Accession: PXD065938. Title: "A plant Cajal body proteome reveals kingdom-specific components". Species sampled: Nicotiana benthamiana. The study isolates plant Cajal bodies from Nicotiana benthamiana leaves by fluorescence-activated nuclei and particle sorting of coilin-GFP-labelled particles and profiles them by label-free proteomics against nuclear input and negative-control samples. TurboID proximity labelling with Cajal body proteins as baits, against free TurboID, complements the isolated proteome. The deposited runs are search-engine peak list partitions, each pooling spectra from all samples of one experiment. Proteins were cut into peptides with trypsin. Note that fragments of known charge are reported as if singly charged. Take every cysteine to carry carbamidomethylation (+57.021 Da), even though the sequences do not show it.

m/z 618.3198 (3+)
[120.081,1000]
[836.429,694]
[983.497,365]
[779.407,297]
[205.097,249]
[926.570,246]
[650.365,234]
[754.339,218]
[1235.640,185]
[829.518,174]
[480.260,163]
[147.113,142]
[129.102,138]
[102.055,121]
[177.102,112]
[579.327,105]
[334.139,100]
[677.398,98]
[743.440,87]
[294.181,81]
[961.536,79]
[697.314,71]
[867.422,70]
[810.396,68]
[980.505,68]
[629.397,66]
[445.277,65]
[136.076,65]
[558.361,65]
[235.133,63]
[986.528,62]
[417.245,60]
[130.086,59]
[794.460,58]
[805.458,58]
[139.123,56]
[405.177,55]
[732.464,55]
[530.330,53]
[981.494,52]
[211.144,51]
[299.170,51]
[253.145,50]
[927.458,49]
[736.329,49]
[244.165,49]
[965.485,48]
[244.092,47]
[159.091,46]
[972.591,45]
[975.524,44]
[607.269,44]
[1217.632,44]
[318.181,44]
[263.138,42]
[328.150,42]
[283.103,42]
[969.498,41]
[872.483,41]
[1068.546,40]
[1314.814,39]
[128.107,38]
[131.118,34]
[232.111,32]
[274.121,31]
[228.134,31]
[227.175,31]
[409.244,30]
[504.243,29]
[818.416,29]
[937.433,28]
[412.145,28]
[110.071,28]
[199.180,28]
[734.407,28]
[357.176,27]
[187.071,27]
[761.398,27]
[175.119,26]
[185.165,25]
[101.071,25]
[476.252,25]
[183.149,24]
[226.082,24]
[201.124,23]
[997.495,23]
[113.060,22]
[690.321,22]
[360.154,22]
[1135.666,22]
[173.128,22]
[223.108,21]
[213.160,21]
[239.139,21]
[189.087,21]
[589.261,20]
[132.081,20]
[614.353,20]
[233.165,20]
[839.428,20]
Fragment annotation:
147.113 y1
445.277 y4
558.361 y5
629.397 y6
743.440 y7
872.483 y8
986.528 y9
607.269 b5
754.339 b6
867.422 b7
129.102 y1-H2O
130.086 y1-NH3
969.498 y9-NH3
589.261 b5-H2O
736.329 b6-H2O
839.428 a7
299.170 int. NAI
357.176 int. INE
504.243 int. FINE
102.055 imm. E
120.081 imm. F
Peptide: KFDESFINENAINAIK
Certainty: 99%
Modifications: none; Backbone bonds with an ion: 9 of 15; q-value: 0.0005; Precursor neutral mass: 1851.938 Da